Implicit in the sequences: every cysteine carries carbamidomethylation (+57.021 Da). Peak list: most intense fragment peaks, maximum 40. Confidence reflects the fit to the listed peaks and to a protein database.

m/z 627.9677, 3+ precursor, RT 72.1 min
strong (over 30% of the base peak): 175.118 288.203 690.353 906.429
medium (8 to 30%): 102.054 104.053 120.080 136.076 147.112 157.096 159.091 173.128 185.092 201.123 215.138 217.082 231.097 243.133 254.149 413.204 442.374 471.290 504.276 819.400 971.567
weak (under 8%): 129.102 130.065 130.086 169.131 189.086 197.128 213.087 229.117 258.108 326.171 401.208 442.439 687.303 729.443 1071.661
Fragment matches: 175.118 y1 +R, 288.203 y2 +L, 504.276 y4 +TD, 690.353 y5 +W, 819.400 y6 +E, 906.429 y7 +S, 254.149 b3-H2O, 173.128 SI-CO internal, 189.086 SE-CO internal, 201.123 SI internal, 213.087 ET-H2O internal, 215.138 IE-CO internal, 217.082 SE internal, 229.117 DL internal, 231.097 ET internal, 243.133 IE internal, 102.054 immonium E, 104.053 immonium M, 159.091 immonium W
Ranked matches:
  ASIETETMISEWTDLR, probability 0.90
Modifications: none | Chemical formula: C80H128N20O30S | Precursor mass error: -0.7 ppm | Share of listed intensity explained: 70% | Source protein: Tetratricopeptide repeat-like domain-containing protein (HMPREF9195_00139, A0AA87NU22) | Residues whose order the peaks leave open: A1-I9, T13-D14

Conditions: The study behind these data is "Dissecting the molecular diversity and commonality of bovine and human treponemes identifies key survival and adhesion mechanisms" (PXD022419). Experimental condition: material: cell pellet. Proteins were cut into peptides with trypsin. The data come from Q Exactive.